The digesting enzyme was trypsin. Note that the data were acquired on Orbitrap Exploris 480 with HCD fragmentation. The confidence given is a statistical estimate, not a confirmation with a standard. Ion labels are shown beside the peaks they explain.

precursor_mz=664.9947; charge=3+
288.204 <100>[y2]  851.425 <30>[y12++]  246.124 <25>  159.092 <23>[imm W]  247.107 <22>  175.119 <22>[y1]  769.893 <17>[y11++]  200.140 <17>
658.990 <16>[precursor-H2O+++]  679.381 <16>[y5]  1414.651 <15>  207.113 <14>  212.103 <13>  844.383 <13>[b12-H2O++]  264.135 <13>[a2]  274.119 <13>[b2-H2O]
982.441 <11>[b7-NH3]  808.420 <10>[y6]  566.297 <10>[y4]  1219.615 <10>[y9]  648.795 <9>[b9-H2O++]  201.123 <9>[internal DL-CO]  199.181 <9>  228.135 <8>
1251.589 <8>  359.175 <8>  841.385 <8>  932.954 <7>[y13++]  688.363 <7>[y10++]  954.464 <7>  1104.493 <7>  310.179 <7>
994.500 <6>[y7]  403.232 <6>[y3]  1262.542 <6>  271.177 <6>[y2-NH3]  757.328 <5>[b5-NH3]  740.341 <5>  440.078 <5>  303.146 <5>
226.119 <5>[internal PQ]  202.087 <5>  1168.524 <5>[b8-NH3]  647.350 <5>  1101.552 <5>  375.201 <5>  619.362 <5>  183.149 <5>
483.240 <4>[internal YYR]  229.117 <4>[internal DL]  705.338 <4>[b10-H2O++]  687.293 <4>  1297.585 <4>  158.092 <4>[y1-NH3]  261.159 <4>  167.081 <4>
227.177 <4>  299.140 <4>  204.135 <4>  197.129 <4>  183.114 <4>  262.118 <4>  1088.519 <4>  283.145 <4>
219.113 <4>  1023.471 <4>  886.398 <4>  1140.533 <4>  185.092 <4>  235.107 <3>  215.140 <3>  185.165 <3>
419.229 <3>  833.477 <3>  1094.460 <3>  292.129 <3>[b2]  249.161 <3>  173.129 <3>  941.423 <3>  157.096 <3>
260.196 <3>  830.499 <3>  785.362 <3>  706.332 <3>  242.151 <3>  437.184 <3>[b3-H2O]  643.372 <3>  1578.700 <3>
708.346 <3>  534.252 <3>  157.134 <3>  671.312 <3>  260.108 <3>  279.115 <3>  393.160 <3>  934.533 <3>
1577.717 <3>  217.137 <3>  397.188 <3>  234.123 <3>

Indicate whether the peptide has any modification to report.
None.

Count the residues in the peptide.
It has 14 residues.

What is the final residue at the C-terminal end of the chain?
Arginine [R].

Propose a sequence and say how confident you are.
QYYYRPQWELYDLR (0.99)

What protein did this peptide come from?
N-sulfoglucosamine sulfohydrolase (A0A8R2AMQ8), residues 434 to 447.

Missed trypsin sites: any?
No missed cleavages.